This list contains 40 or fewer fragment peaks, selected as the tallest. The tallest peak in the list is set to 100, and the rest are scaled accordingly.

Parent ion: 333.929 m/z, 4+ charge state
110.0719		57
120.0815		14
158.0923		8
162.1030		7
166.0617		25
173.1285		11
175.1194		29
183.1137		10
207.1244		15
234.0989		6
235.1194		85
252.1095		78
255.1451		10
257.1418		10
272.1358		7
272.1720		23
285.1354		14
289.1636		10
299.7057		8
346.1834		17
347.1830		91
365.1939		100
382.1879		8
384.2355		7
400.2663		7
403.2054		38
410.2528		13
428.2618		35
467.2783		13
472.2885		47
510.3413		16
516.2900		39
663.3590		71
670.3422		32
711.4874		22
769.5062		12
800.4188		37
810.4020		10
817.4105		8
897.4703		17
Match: HNLAPHFIGGNR (confidence 99%)
Modified residues: none
Monoisotopic mass: 1331.6847 Da
Backbone bonds with an ion: 10 of 11
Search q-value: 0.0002
Protein: Biotin carboxylase (SMACR_09567, A0A8S8ZG96)
Residues: 19-30
Organism: Sordaria macrospora
Residues the ladder does not order: H1-N2
Ions assigned:
imm. H: 110.07
imm. F: 120.08
y1-NH3: 158.09
y1: 175.12
internal PH-CO: 207.12
b2-H2O: 234.10
internal PH: 235.12
b2: 252.11
internal HF-CO: 257.14
y2-NH3: 272.14
internal HF: 285.14
y2: 289.16
y3: 346.18
b3-H2O: 347.18
b3: 365.19
internal PHF: 382.19
y4: 403.21
y5: 516.29
y6: 663.36
b6: 670.34
y7: 800.42
b7: 817.41
y8: 897.47

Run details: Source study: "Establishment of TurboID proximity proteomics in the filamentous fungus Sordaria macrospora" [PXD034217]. This one is from Sordaria macrospora. Sample details: material: mycelium; medium: Sordaria Westergaard's medium with 50 nM biotin and 40 mg/L arginine; time: 4 days growth; treatment: biotin boost 10 µM, 30 min; extract: biotin affinity purification (Strep-Tactin). Digestion: trypsin. Measured on Q Exactive HF. The peak lists were processed by MaxQuant, which moves fragments of known charge to their 1+ m/z.